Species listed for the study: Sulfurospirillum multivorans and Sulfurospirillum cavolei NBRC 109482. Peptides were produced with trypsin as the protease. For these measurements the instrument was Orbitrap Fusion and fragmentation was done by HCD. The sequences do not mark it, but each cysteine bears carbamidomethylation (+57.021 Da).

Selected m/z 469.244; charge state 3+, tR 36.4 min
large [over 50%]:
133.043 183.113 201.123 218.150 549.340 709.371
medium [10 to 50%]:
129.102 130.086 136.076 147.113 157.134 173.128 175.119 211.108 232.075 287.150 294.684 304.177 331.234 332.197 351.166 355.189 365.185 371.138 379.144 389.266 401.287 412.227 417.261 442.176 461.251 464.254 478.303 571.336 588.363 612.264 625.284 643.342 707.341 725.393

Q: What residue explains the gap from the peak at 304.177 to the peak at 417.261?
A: The spacing of 113.084 matches leucine or isoleucine (L/I), whose residue mass is 113.084.

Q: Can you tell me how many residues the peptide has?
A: The peptide is 13 residues long.

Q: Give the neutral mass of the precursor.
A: (m/z − 1.00728) × 3 = 1404.710 Da.

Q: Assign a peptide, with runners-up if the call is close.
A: FRIPGQGGEVM[+15.9949]AK
Conf.: highly likely, 90%

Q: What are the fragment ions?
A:
147.113 y_1+
218.150 y_2+
365.185 y_3+
464.254 y_4+
707.341 y_7+
304.177 b_2+
417.261 b_3+
571.336 b_5+
129.102 y_1-H2O+
130.086 y_1-NH3+
201.123 y_2-NH3+
643.342 y_7-CH4SO+
287.150 b_2-NH3+
389.266 a_3+

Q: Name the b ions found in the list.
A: b2, b3 and b5.